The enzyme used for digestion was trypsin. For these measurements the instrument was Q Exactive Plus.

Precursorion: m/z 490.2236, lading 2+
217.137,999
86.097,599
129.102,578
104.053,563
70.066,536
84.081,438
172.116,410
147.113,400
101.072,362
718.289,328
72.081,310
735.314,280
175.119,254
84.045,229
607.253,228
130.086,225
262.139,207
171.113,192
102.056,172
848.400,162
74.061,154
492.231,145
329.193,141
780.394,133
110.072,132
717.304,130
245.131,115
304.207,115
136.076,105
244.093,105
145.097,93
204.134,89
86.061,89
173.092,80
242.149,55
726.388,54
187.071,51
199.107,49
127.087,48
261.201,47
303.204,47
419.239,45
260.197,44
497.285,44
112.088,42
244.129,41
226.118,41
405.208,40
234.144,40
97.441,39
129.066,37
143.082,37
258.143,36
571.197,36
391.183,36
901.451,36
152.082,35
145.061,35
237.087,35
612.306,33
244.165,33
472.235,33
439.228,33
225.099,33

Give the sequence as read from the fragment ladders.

The neutral mass calculated from the precursor m/z 490.2236 and charge 2+ is 978.433 Da.

y series, read from the C-terminus, beginning at water plus a proton (19.018):
y1 147.113: +128.095 = K
y2 262.139: +115.026 = D
y3 391.183: +129.044 = E
y4 492.231: +101.048 = T
y5 607.253: +115.022 = D
y6 735.314: +128.061 = Q
y7 848.400: +113.086 = L/I
Remainder from the last y ion to MH+: 131.04 = M

The match is the peptide MLQDTEDK. Its calculated mass is 978.433 Da. The mass differences alone cannot distinguish L from I.

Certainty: high
Peak identities: 147.113 -> y(1); 262.139 -> y(2); 391.183 -> y(3); 492.231 -> y(4); 607.253 -> y(5); 735.314 -> y(6); 848.400 -> y(7); 245.131 -> b(2); 129.102 -> y(1)-H2O; 130.086 -> y(1)-NH3; 244.129 -> y(2)-H2O; 717.304 -> y(6)-H2O; 718.289 -> y(6)-NH3; 217.137 -> a(2); 242.149 -> int. LQ; 244.093 -> int. QD; 74.061 -> T immonium; 84.045 -> E-H2O immonium; 84.081 -> K-NH3 immonium; 86.097 -> L/I immonium; 101.072 -> Q immonium; 102.056 -> E immonium; 104.053 -> M immonium